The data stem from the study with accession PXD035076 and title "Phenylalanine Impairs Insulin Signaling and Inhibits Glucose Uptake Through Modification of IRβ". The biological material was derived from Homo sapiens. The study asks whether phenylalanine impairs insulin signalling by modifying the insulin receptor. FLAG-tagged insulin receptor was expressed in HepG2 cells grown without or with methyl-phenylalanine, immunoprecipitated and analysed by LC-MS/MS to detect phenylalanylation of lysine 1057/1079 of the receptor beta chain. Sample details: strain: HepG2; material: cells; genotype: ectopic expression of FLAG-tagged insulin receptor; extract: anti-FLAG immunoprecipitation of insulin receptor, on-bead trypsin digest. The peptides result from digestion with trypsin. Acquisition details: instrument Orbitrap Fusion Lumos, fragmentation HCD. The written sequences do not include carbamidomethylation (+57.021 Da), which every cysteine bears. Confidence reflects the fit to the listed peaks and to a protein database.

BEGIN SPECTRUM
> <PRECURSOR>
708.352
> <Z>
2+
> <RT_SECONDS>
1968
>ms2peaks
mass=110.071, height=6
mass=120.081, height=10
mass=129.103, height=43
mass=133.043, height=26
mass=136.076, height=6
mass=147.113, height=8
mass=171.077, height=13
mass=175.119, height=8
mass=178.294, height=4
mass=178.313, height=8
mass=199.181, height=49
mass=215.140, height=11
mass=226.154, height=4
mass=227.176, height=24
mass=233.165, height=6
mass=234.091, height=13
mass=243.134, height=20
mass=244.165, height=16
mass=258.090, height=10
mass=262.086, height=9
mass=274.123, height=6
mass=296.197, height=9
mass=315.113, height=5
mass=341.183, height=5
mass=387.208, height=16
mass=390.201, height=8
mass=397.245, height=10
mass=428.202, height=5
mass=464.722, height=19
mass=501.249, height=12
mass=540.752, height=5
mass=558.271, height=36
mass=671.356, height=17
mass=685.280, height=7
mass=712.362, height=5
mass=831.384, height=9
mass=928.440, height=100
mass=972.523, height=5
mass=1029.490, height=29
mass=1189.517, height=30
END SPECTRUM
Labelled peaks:
| m/z | ion |
|---|---|
| 147.11 | y1 +K |
| 244.17 | y2 +P |
| 501.25 | y4 +PC |
| 558.27 | y5 +G |
| 671.36 | y6 +L |
| 831.38 | y7 +C |
| 928.44 | y8 +P |
| 464.72 | y8^2 |
| 1029.49 | y9 +T |
| 1189.52 | y10 +C |
| 227.18 | b2 +LL |
| 387.21 | b3 +C |
| 129.10 | y1-18 |
| 226.15 | y2-18 |
| 199.18 | a2 |
| 234.09 | int. CT-28 |
| 258.09 | int. PC |
| 262.09 | int. CT |
| 274.12 | int. LC |
| 315.11 | int. GPC |
| 685.28 | int. PCLGPC |
| 133.04 | imm. C(cam) |
Suggested sequence: LLCTPCLGPCPK - 90%
Modified residues: only the fixed ones; Molecular formula: C60H102N16O17S3; Matched intensity: 77%; Cleavages seen: 9 of 11; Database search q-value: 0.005; From protein: Insulin receptor (INSR, P06213); Protein's organism: Homo sapiens; Residues whose order the peaks leave open: P9-C10